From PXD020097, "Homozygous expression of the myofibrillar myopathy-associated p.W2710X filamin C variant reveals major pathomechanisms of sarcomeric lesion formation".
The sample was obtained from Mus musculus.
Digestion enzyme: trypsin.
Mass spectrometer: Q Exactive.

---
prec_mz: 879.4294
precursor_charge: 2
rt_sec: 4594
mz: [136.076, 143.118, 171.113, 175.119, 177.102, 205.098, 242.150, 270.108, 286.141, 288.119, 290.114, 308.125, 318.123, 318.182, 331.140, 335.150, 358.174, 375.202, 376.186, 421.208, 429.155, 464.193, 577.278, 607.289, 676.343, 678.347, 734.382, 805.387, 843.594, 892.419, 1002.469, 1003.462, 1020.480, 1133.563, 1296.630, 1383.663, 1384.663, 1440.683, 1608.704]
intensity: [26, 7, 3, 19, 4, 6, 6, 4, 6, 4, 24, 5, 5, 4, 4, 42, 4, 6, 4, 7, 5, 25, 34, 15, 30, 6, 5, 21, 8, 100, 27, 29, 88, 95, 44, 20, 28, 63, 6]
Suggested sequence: FGIGSYLQSEVIEC(+57.02)R, 99%
Chemical formula: C77H120N20O25S | Mass error: -0.7 ppm | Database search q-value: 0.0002 | Precursor neutral mass: 1756.844 Da
Annotation: 136.08: imm. Y, 143.12: int(GI-CO), 171.11: int(GI), 175.12: y1+, 177.10: a2+, 205.10: b2+, 242.15: int(LQ), 290.11: int(GSY-H2O), 308.13: int(GSY), 318.12: y2-NH3+, 318.18: b3+, 335.15: y2+, 375.20: b4+, 421.21: int(IGSY), 464.19: y3+, 577.28: y4+, 607.29: b6-H2O+, 676.34: y5+, 805.39: y6+, 892.42: y7+, 1002.47: y8-H2O+, 1003.46: y8-NH3+, 1020.48: y8+, 1133.56: y9+, 1296.63: y10+, 1383.66: y11+, 1384.66: y11+ 13C, 1440.68: y12+